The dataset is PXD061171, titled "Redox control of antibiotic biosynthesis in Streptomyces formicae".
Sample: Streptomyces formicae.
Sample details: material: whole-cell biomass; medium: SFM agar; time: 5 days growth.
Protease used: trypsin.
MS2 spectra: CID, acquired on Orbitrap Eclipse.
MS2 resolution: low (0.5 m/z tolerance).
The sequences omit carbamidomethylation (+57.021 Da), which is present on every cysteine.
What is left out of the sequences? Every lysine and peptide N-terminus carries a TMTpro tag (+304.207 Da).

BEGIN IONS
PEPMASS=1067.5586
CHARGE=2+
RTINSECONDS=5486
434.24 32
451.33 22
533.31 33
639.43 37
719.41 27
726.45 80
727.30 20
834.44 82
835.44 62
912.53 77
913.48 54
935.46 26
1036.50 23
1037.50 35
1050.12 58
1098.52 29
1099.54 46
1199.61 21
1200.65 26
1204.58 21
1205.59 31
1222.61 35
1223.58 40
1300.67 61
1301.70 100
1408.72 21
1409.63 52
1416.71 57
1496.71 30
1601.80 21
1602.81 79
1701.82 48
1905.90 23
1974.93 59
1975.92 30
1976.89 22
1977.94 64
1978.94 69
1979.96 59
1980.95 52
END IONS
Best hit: EVWDTTWWSSTK
Chance of being right: 99%
Calculated monoisotopic mass: 2133.1028 Da | Error: -0.1 ppm | Matched intensity: 41% | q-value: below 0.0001 | Order taken from the database: S10-T11
Identified fragments:
* 451.33 = y1
* 639.43 = y3
* 726.45 = y4
* 912.53 = y5
* 1098.52 = y6
* 1199.61 = y7
* 1300.67 = y8
* 1601.80 = y10
* 434.24 = b1
* 533.31 = b2
* 719.41 = b3
* 834.44 = b4
* 935.46 = b5
* 1036.50 = b6
* 1222.61 = b7
* 1408.72 = b8
* 1204.58 = b7-H2O
* 727.30 = y4 iso1
* 913.48 = y5 iso1